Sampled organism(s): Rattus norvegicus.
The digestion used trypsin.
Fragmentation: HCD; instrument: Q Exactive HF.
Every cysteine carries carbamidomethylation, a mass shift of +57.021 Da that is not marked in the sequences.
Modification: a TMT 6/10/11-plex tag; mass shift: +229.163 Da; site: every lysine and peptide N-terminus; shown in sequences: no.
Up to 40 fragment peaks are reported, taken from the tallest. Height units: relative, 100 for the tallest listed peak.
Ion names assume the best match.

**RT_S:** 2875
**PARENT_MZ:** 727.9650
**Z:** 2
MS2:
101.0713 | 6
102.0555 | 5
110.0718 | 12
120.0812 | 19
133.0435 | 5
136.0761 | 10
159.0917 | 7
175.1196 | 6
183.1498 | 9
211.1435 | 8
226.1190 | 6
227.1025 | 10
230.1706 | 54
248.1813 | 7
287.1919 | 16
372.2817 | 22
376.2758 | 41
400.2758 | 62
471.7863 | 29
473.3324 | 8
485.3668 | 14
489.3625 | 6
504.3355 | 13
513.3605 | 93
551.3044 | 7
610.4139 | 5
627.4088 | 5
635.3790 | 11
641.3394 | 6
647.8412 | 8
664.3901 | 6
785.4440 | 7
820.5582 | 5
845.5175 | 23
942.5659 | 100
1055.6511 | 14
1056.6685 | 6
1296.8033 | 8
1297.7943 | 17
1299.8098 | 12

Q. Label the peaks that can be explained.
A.
376.2758	y1 +K
504.3355	y2 +Q
635.3790	y3 +M
845.5175	y5 +PL
942.5659	y6 +P
471.7863	y6(2+)
1055.6511	y7 +L
287.1919	b1 +G
400.2758	b2 +I
513.3605	b3 +L
610.4139	b4 +P
820.5582	b6 +PL
372.2817	a2
485.3668	a3
183.1498	internal-LP-CO
211.1435	internal-LP
101.0713	immonium Q
230.1706	whole tag

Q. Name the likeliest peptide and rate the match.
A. GILPPLMQK [99%]

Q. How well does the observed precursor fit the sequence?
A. That is an error of +4.0 ppm, since the calculated m/z is 727.9621.

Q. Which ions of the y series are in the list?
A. y1, y2, y3, y5, y6 and y7.

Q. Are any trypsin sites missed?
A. No, none.

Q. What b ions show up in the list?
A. b1, b2, b3, b4 and b6.